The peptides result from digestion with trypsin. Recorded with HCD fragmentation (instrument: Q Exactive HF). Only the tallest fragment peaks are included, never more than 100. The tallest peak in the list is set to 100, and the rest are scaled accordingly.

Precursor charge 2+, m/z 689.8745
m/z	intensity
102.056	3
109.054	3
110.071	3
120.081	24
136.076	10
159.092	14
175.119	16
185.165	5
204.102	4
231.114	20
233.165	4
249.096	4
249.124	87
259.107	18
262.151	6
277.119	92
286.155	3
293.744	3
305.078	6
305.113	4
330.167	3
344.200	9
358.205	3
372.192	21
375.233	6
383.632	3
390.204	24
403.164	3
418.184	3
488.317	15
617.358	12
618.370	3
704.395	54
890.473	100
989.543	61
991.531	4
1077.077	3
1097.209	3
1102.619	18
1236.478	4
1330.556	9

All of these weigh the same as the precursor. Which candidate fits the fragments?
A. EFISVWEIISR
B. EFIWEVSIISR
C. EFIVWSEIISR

C (EFIVWSEIISR). Ion matches (b and y): 9 for A, 8 for B and 11 for C.

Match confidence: 99%
What each peak is: [(102.056, "a1"), (120.081, "immonium F"), (159.092, "immonium W"), (175.119, "y1"), (249.124, "a2"), (259.107, "b2-H2O"), (262.151, "y2"), (277.119, "b2"), (286.155, "int VW"), (330.167, "int SEI"), (358.205, "y3-NH3"), (372.192, "b3-H2O"), (375.233, "y3"), (390.204, "b3"), (403.164, "int WSE"), (488.317, "y4"), (617.358, "y5"), (704.395, "y6"), (890.473, "y7"), (989.543, "y8"), (1102.619, "y9")]